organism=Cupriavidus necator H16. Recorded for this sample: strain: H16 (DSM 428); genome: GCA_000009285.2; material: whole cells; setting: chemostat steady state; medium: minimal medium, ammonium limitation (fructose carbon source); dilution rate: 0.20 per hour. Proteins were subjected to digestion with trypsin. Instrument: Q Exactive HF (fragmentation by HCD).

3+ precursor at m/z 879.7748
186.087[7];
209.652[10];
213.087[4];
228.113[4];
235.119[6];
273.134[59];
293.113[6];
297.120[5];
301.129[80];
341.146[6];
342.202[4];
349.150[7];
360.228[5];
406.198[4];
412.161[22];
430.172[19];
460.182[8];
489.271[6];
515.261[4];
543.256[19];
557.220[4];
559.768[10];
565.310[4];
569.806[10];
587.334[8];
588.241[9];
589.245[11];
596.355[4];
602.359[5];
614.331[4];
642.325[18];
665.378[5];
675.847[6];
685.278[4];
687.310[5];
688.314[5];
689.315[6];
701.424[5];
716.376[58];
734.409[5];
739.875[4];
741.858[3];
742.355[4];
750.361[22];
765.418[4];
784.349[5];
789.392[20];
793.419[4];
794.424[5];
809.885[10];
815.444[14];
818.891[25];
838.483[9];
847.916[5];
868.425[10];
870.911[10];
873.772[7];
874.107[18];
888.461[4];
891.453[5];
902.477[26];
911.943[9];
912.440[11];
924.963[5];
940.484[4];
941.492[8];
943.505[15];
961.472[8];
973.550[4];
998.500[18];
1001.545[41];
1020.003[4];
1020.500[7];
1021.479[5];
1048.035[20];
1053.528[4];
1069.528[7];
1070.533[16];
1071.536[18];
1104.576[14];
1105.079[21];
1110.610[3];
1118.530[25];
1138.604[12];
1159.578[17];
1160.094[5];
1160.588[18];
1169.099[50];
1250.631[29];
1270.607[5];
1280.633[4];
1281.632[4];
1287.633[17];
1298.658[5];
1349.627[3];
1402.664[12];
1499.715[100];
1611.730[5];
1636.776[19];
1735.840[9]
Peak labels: y6+ = 716.38, y7+ +V = 815.44, y8+ +Q = 943.51, y10+ +SE = 1159.58, y11+ +Q = 1287.63, y12+ +D = 1402.66, y13+ +P = 1499.72, y13++ = 750.36, y14+ +H = 1636.78, y14++ = 818.89, y15+ +V = 1735.84, y15++ = 868.43, y16++ +I = 924.96, y17++ +F = 998.50, y18++ +V = 1048.04, y19++ +I = 1104.58, y20++ +E = 1169.10, y21++ +Y = 1250.63, b2+ +HY = 301.13, b3+ +E = 430.17, b4+ +I = 543.26, b5+ +V = 642.33, b6+ +F = 789.39, b7+ +I = 902.48, b8+ +V = 1001.55, b9+ +H = 1138.60, b9++ = 569.81, b11++ +PD = 675.85, b12++ +Q = 739.88, b14++ +SE = 847.92, b15++ +Q = 911.94, b16++ +V = 961.47, y11-NH3+ = 1270.61, y14-H2O++ = 809.89, y20-H2O++ = 1160.09, y20-NH3++ = 1160.59, b3-H2O+ = 412.16, a2+ = 273.13, a4+ = 515.26, a5+ = 614.33, a8+ = 973.55, a9+ = 1110.61, precursor-H2O+++ = 873.77, precursor-NH3+++ = 874.11, int. PD = 213.09, int. HP = 235.12, int. YE = 293.11, int. PDQ = 341.15, int. EIV = 342.20, int. IVF = 360.23, int. YEI = 406.20, int. EIVF = 489.27, int. PDQSE = 557.22, int. PDQSEQ = 685.28, b15++ iso1 = 912.44, y19++ iso1 = 1105.08
Candidate peptides:
#1 HYEIVFIVHPDQSEQVPAMIER, probability 99%
Modifications: none | Elemental formula: C119H181N31O35S | Precursor mass error: -1.2 ppm | Matched intensity: 77% | Organism: Cupriavidus necator | Precursor neutral mass: 2636.303 Da